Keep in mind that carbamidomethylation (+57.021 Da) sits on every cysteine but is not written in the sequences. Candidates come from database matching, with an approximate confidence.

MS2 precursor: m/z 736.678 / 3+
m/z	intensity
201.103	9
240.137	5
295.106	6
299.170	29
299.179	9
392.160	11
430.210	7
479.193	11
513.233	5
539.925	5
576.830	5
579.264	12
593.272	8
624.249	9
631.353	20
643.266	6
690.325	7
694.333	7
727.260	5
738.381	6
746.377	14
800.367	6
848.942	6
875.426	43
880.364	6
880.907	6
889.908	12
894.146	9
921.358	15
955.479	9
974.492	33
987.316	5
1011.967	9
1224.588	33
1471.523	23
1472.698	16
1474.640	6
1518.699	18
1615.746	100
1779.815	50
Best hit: NALMYPMYSYVEDFSLHK
P(correct): 0.99
Elemental formula: C102H146N22O29S2
Theoretical neutral mass: 2207.0067 Da
Matched intensity: 62%
Bond coverage: 11 of 17
Neutral mass: 2207.012 Da
Order not fixed by the main ion series: N1-A2, S9-Y10, F14-K18
Peaks accounted for: 631.353 is y5; 746.377 is y6; 875.426 is y7; 974.492 is y8; 1224.588 is y10; 694.333 is y11++; 1518.699 is y12; 1615.746 is y13; 889.908 is y14++; 1011.967 is y16++; 299.170 is b3; 430.210 is b4; 593.272 is b5; 690.325 is b6; 880.907 is y14-H2O++; 392.160 is int MYP; 479.193 is int PMYS; 513.233 is int YSYV

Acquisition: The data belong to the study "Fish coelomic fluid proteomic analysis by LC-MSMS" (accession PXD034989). Protein cleavage by trypsin. Acquisition was done on timsTOF Pro.